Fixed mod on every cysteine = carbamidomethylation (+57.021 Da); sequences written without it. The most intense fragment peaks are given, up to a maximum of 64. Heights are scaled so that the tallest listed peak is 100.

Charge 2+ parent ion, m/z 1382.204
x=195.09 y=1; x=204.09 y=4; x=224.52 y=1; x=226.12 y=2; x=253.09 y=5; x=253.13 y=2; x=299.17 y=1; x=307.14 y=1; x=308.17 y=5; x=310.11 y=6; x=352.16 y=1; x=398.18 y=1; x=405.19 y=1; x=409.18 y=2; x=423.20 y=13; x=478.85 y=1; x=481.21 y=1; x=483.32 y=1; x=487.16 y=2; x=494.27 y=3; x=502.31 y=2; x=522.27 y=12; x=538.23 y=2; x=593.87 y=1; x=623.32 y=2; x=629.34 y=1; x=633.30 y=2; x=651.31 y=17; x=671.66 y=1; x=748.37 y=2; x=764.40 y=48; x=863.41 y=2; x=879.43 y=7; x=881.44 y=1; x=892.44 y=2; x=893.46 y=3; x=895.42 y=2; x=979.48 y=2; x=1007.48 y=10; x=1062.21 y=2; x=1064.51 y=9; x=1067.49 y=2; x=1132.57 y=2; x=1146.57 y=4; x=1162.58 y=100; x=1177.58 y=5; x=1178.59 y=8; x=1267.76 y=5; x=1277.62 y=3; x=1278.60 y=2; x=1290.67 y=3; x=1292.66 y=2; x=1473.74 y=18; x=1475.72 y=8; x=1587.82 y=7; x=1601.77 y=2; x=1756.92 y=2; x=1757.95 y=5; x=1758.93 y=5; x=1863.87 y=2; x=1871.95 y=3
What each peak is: 195.09 -> GH internal | 253.09 -> HD internal | 299.17 -> GQL internal | 308.17 -> b3 | 310.11 -> GHD internal | 352.16 -> HDV internal | 405.19 -> b4-H2O | 409.18 -> GHDV internal | 423.20 -> b4 | 494.27 -> a5 | 522.27 -> b5 | 623.32 -> a6 | 633.30 -> b6-H2O | 651.31 -> b6 | 764.40 -> b7 | 879.43 -> y7 | 892.44 -> b8 | 893.46 -> b17²⁺ | 979.48 -> a9 | 1007.48 -> b9 | 1064.51 -> b10 | 1162.58 -> y10 | 1177.58 -> b11 | 1277.62 -> y11 | 1290.67 -> b12 | 1473.74 -> y13 | 1756.92 -> y16 | 1871.95 -> y17
Candidates:
- LGHDVELQDGILPVDPSVDGQLYQR | almost certain
Molecular formula: C121H191N33O41
Calculated monoisotopic mass: 2762.3875 Da
Matched intensity: 77%
Backbone bonds with an ion: 14 of 24
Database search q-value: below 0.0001

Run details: Organism(s): Schistosoma mansoni. Sample details: material: male posterior third (back end); time: adult, 45 days after mouse infection; sex: male. Protease: trypsin.